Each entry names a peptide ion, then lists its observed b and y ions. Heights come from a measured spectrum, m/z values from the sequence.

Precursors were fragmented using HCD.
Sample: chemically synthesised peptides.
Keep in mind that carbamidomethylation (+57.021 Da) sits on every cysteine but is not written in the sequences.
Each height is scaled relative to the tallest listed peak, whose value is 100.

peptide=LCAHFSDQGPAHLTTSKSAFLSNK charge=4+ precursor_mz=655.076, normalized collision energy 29
131.081 76 y2 2+
147.113 38 y1
261.156 28 y2
274.122 36 b2
345.159 8 b3
348.188 47 y3
416.176 8 b7 2+
461.272 37 y4
478.596 9 y13 3+
482.218 31 b4
534.626 10 y15 3+
541.796 10 y10 2+
553.634 16 y16 3+
608.340 53 y5
629.286 26 b5
646.976 13 b18 3+
648.862 19 y12 2+
661.291 33 b12 2+
679.377 49 y6
712.695 13 y20 3+
717.391 36 y13 2+
719.678 11 b20 3+
757.372 10 b21 3+
758.382 49 y21 3+
766.409 100 y7
768.357 9 b14 2+
782.061 46 y22 3+
786.383 22 b22 3+
801.436 36 y15 2+
818.880 15 b15 2+
824.397 15 b23 3+
829.947 31 y16 2+
831.345 48 b7
835.404 25 y23 3+
862.396 20 b16 2+
926.444 18 b17 2+
959.404 10 b8
995.005 15 y19 2+
1016.425 20 b9
1068.540 22 y20 2+
1082.584 14 y10
1172.588 8 y22 2+
1183.632 16 y11

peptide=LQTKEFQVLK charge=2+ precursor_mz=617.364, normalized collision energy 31
147.113 30 y1
242.150 55 b2
260.197 33 y2
343.198 11 b3
359.265 9 y3
438.235 7 b7 2+
446.269 3 y7 2+
471.293 2 b4
487.324 6 y4
496.792 20 y8 2+
544.311 1 b9 2+
560.822 14 y9 2+
600.335 18 b5
634.392 17 y5
747.404 5 b6
763.435 31 y6
875.462 15 b7
891.530 28 y7
974.531 21 b8
992.578 100 y8
1087.615 6 b9
1120.636 3 y9

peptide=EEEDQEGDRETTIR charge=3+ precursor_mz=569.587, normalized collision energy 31
175.119 10 y1
259.092 10 b2
288.203 2 y2
388.135 1 b3
388.225 18 y6 2+
389.251 5 y3
445.738 8 y7 2+
474.249 100 y8 2+
490.298 6 y4
538.770 78 y9 2+
602.799 64 y10 2+
619.341 5 y5
660.313 89 y11 2+
724.834 89 y12 2+
789.356 10 y13 2+

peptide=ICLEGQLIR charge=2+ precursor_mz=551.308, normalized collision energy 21
175.119 13 y1
274.122 90 b2
288.203 5 y2
387.206 20 b3
401.287 4 y3
414.751 3 y7 2+
494.766 55 y8 2+
516.249 12 b4
586.367 28 y5
701.329 4 b6
715.410 40 y6
814.413 4 b7
828.494 100 y7
927.497 4 b8
988.524 14 y8

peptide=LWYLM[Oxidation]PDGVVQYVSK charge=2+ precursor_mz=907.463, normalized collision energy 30
147.113 3 y1
234.145 15 y2
300.171 84 b2
333.213 7 y3
440.250 1 y8 2+
463.234 53 b3
496.277 12 y4
546.290 5 y10 2+
576.318 12 b4
619.808 8 y11 2+
624.335 14 y5
723.404 13 y6
757.882 1 y13 2+
822.472 1 y7
879.493 14 y8
994.520 5 y9
1091.573 100 y10
1238.609 15 y11
1318.650 1 b11
1351.693 7 y12
1514.756 5 y13

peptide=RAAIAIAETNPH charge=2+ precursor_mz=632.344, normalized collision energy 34
156.077 43 y1
228.146 1 b2
253.130 100 y2
298.698 2 b6 2+
299.183 1 b3
334.216 6 b7 2+
367.172 3 y3
398.737 4 b8 2+
412.267 3 b4
449.261 4 b9 2+
468.220 4 y4
483.304 9 b5
506.283 1 b10 2+
554.809 2 b11 2+
596.388 20 b6
597.263 2 y5
667.425 13 b7
668.300 3 y6
781.384 1 y7
796.468 18 b8
852.421 1 y8
897.515 10 b9
1011.558 61 b10
1107.579 1 y11
1108.611 1 b11

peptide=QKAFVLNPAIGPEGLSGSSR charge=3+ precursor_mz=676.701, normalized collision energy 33
175.119 5 y1
262.151 1 y2
328.198 1 b3
401.235 5 b7 2+
406.204 13 y4
445.222 25 y9 2+
449.761 6 b8 2+
473.733 8 y10 2+
485.279 2 b9 2+
493.237 26 y5
530.275 1 y11 2+
574.335 1 b5
606.321 8 y6
614.320 7 y13 2+
663.342 36 y7
687.419 2 b6
768.433 2 b15 2+
792.385 16 y8
801.462 25 b7
889.437 57 y9
946.459 100 y10
969.552 11 b9
1059.543 37 y11
1082.636 2 b10
1130.580 4 y12
1227.633 6 y13

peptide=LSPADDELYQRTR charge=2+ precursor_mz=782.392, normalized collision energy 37
175.119 19 y1
201.123 5 b2
276.167 11 y2
418.741 15 y6 2+
432.268 2 y3
483.262 91 y7 2+
540.775 72 y8 2+
560.326 3 y4
598.289 6 y9 2+
633.807 4 y10 2+
682.334 100 y11 2+
723.390 7 y5
725.850 34 y12 2+
728.310 1 b7
836.474 7 y6
965.516 8 y7
1080.543 5 y8
1195.570 3 y9
1266.607 3 y10
1363.660 3 y11
1389.664 1 b12